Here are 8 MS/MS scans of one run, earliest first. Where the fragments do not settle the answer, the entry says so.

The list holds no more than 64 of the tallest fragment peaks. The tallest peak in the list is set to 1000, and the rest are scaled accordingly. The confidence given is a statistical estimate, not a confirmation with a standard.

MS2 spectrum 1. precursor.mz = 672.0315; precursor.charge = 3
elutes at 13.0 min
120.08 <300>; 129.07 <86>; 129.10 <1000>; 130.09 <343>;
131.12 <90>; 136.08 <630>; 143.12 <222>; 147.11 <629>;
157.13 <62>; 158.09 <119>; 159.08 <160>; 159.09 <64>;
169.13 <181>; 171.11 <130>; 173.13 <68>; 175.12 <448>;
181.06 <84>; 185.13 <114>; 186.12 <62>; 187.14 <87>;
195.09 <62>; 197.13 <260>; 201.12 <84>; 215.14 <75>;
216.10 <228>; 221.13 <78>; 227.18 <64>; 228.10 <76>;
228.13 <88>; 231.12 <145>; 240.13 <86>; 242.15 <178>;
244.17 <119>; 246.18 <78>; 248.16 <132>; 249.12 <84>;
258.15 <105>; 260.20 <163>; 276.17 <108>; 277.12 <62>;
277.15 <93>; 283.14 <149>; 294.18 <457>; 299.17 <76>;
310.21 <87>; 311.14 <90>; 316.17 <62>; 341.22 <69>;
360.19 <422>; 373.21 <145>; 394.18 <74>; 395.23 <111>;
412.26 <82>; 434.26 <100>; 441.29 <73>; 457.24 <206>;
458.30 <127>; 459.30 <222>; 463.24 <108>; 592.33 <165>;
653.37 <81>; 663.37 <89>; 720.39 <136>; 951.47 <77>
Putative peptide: SQKHPVIAVTGSSGAGTSTVK as its M+2 isotope 90%
Theoretical neutral mass: 2011.0698 Da
Cleavages seen: 8 of 20
Fragment matches:
* 147.11 = y1
* 246.18 = y2
* 434.26 = y4
* 592.33 = y6
* 663.37 = y7
* 720.39 = y8
* 951.47 = y11
* 216.10 = b2
* 129.10 = y1-H2O
* 130.09 = y1-NH3
* 463.24 = b4-H2O

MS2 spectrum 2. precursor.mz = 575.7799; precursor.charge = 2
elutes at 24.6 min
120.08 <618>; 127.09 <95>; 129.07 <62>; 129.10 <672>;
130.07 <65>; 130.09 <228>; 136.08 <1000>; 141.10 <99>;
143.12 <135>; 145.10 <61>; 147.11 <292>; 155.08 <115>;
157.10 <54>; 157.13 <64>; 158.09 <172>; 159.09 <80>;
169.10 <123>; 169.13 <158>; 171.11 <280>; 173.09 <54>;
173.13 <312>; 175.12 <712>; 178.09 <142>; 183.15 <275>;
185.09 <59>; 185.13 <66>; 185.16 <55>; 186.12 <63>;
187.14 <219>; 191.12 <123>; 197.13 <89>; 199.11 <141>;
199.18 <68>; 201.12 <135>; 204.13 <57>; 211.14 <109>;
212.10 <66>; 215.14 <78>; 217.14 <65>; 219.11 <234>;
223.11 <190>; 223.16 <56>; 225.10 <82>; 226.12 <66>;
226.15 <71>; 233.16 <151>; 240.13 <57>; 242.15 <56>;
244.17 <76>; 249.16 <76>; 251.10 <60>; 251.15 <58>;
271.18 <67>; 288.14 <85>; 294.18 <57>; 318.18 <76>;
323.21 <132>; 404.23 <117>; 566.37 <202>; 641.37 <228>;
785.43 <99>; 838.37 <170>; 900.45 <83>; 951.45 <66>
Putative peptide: TPLSTMDQTR as its M+1 isotope 60%
Fragment matches:
* 175.12 = y1
* 404.23 = y3
* 838.37 = y7
* 951.45 = y8
* 199.11 = b2
* 158.09 = y1-NH3
* 294.18 = b3-H2O
* 171.11 = a2

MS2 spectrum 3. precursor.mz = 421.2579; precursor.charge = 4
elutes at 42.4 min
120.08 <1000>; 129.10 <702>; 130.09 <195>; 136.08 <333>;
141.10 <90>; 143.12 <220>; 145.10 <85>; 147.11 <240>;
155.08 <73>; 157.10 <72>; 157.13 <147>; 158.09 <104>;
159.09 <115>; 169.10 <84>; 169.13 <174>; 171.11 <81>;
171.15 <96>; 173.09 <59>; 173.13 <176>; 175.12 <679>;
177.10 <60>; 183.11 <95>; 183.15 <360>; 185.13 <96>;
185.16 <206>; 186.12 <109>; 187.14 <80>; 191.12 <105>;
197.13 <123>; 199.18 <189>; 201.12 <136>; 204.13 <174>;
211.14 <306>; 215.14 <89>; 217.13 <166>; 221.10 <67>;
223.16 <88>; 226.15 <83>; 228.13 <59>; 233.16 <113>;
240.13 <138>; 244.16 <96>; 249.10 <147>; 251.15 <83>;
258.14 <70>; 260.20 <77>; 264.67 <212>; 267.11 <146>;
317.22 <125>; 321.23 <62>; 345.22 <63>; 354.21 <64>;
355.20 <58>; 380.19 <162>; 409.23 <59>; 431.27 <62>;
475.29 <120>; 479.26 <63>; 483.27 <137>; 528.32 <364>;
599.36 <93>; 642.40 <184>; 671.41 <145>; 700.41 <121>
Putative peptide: KPIVGFIAGVTAPAGKR 90%
Theoretical neutral mass: 1681.0039 Da
Cleavages seen: 7 of 16
Protein: Succinate--CoA ligase [ADP-forming] subunit alpha (sucD, A0A5S4EK26)
Fragment matches:
* 175.12 = y1
* 431.27 = y4
* 528.32 = y5
* 264.67 = y5++
* 599.36 = y6
* 700.41 = y7
* 226.15 = b2
* 642.40 = b6
* 158.09 = y1-NH3
* 321.23 = b3-H2O
* 211.14 = b4-NH3++
* 228.13 = internal AGV
* 240.13 = internal APA
* 258.14 = internal GVT
* 354.21 = internal PAGK
* 120.08 = imm. F

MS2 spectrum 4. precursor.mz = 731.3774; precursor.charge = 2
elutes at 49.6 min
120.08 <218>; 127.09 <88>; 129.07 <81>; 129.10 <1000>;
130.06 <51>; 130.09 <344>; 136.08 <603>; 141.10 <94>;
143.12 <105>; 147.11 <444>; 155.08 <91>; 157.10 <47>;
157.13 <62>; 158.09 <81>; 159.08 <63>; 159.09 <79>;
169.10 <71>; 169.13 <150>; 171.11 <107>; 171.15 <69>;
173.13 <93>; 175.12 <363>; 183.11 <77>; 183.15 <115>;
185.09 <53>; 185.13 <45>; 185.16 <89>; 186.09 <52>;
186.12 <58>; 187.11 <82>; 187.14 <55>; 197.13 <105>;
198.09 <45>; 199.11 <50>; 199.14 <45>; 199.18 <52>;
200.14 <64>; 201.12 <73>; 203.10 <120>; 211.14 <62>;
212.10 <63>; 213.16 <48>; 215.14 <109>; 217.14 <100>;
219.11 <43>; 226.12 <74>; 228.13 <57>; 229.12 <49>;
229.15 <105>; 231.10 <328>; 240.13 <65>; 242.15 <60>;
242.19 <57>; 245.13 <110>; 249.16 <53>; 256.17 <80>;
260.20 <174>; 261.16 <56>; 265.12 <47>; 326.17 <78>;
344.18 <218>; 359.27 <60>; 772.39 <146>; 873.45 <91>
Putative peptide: TELMITPGSEQVR as its M+1 isotope 75%
Fragment matches:
* 175.12 = y1
* 772.39 = y7
* 873.45 = y8
* 231.10 = b2
* 344.18 = b3
* 158.09 = y1-NH3
* 326.17 = b3-H2O
* 203.10 = a2

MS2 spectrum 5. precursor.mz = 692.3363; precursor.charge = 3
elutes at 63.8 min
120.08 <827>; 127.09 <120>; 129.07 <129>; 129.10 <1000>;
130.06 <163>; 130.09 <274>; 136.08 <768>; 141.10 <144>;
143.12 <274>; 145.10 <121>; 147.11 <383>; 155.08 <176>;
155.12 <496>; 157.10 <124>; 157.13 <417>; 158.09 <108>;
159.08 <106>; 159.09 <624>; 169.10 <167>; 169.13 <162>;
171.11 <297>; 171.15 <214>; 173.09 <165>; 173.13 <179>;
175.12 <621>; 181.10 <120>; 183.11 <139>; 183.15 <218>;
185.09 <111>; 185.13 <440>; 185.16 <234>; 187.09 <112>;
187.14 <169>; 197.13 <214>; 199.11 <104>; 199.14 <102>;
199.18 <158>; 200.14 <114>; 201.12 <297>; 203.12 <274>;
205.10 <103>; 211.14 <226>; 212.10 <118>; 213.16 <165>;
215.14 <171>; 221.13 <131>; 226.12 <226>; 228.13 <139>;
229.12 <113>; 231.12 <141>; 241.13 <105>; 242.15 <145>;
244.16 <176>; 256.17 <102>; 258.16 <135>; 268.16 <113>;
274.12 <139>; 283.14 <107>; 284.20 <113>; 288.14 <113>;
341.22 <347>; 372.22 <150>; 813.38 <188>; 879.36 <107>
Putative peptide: DRINDAGAVAVITADEQC[Carbamidomethyl]R as its M+1 isotope 35%
Fragment matches:
* 175.12 = y1
* 879.36 = y7
* 813.38 = b8
* 158.09 = y1-NH3
* 241.13 = b4-H2O++

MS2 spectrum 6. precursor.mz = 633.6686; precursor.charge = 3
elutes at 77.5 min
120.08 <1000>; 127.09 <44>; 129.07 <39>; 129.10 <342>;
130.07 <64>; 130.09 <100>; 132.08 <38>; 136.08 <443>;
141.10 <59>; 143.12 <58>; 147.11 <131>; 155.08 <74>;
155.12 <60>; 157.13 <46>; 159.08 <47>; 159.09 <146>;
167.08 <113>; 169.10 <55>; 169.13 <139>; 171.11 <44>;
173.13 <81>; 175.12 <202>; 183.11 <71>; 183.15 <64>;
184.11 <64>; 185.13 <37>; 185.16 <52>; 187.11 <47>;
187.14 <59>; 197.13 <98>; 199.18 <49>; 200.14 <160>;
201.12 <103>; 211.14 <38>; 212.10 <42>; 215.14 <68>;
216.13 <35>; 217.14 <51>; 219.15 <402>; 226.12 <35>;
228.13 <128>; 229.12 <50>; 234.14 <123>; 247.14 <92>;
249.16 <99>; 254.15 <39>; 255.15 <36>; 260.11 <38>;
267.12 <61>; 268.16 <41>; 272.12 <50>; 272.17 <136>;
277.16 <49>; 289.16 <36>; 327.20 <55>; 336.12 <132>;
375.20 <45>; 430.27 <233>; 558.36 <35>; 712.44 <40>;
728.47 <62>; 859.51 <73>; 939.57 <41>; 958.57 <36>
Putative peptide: FVQMYGDVVMGLKPVSK as its M+1 isotope 99%
Theoretical neutral mass: 1896.9842 Da
Cleavages seen: 9 of 16
Fragment matches:
* 147.11 = y1
* 234.14 = y2
* 430.27 = y4
* 558.36 = y5
* 728.47 = y7
* 859.51 = y8
* 958.57 = y9
* 247.14 = b2
* 375.20 = b3
* 129.10 = y1-H2O
* 130.09 = y1-NH3
* 216.13 = y2-H2O
* 219.15 = a2
* 143.12 = internal GL-CO
* 169.10 = internal VS-H2O
* 169.13 = internal PV-CO
* 171.11 = internal GL
* 187.11 = internal VS
* 197.13 = internal PV
* 200.14 = internal VQ-CO
* 228.13 = internal VQ
* 260.11 = internal QM
* 272.12 = internal GDV
* 336.12 = internal YGD
* 120.08 = imm. F
* 136.08 = imm. Y

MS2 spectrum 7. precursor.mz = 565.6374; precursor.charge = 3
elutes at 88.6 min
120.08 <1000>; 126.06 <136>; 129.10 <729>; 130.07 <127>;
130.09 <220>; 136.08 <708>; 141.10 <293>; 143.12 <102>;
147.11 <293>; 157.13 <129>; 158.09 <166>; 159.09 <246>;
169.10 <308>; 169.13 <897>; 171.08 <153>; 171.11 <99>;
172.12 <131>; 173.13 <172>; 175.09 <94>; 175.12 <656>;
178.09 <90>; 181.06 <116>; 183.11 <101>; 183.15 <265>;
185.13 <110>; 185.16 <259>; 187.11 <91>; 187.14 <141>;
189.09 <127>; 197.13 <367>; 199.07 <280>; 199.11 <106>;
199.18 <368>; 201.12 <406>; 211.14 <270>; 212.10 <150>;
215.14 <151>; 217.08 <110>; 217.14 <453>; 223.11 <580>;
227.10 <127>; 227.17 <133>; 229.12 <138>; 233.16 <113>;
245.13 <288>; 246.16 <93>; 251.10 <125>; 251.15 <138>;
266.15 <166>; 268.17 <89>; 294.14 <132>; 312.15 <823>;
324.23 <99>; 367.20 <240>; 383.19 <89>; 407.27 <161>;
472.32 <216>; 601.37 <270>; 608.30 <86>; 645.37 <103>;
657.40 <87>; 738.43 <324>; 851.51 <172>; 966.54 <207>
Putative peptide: ESLMAPVDIHELIAR as its M+1 isotope 99%
Theoretical neutral mass: 1692.8869 Da
Cleavages seen: 8 of 14
Fragment matches:
* 175.12 = y1
* 246.16 = y2
* 472.32 = y4
* 601.37 = y5
* 738.43 = y6
* 851.51 = y7
* 966.54 = y8
* 217.08 = b2
* 158.09 = y1-NH3
* 199.07 = b2-H2O
* 312.15 = b3-H2O
* 189.09 = a2
* 268.17 = internal APV
* 383.19 = internal APVD

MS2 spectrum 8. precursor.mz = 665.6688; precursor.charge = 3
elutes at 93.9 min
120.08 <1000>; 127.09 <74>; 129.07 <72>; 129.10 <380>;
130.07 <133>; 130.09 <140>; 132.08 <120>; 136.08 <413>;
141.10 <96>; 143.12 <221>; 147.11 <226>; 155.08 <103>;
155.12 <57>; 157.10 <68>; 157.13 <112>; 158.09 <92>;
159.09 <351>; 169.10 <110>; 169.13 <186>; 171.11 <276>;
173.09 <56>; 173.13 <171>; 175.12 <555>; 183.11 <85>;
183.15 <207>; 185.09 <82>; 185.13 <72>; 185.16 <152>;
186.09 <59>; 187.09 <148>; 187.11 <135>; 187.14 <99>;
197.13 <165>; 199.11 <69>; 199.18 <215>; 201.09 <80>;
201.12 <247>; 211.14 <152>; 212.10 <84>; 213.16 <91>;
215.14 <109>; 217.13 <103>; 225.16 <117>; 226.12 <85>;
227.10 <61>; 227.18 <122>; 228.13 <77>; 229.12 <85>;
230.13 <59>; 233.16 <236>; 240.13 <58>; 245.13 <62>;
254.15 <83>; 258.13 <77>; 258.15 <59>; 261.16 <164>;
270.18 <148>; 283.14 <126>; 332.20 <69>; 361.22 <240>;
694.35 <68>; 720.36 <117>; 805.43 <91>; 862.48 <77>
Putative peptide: LFGAEPANFLDVGGGATTEK as its M+1 isotope 45%
Fragment matches:
* 147.11 = y1
* 720.36 = y8
* 261.16 = b2
* 129.10 = y1-H2O
* 130.09 = y1-NH3
* 258.15 = y2-H2O
* 233.16 = a2
* 186.09 = internal GGA
* 283.14 = internal PAN
* 120.08 = imm. F

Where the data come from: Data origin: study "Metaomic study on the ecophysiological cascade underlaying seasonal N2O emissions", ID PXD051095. Sample conditions: organism: wastewater treatment plant microbial community; extract: total protein, tryptic peptides. The peptides result from digestion with trypsin. The instrument in this experiment was Q Exactive Plus; ions were fragmented by HCD.